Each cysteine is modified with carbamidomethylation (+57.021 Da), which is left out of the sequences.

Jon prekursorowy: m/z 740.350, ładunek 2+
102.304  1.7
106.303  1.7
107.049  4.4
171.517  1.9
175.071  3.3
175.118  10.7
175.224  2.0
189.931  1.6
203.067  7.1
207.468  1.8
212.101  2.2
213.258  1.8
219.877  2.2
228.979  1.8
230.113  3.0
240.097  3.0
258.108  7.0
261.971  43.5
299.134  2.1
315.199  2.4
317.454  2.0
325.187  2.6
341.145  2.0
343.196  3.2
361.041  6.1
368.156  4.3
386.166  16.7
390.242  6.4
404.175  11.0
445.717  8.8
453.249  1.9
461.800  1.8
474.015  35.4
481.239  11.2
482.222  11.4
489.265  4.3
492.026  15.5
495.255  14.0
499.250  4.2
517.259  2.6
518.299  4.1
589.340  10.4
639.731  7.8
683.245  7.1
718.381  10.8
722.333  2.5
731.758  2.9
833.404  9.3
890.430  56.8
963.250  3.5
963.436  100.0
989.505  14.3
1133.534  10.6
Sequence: SSTAGIPSEESSTAR, probability 0.90
Mods: none | Chemical formula: C58H98N18O27 | Calculated mass: 1478.6849 Da | Matched intensity: 37% | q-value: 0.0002 | Protein match: Nuclear protein MDM1 (TRIADDRAFT_60017, B3S729) | Residues: 21-35
Ion assignments: 175.118 = y1, 963.436 = y9, 482.222 = y9²⁺, 1133.534 = y11, 175.071 = b2, 404.175 = b5, 517.259 = b6, 258.108 = b3-H2O, 386.166 = b5-H2O, 499.250 = b6-H2O, 489.265 = a6, 212.101 = internal-TAG-H2O, 230.113 = internal-TAG, 343.196 = internal-TAGI

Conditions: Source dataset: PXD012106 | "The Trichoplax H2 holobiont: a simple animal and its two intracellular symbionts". The sample was taken from Trichoplax sp. H2. Experimental condition: material: whole animals. The digestion used trypsin. Mass spectrometer Q Exactive, fragmentation HCD.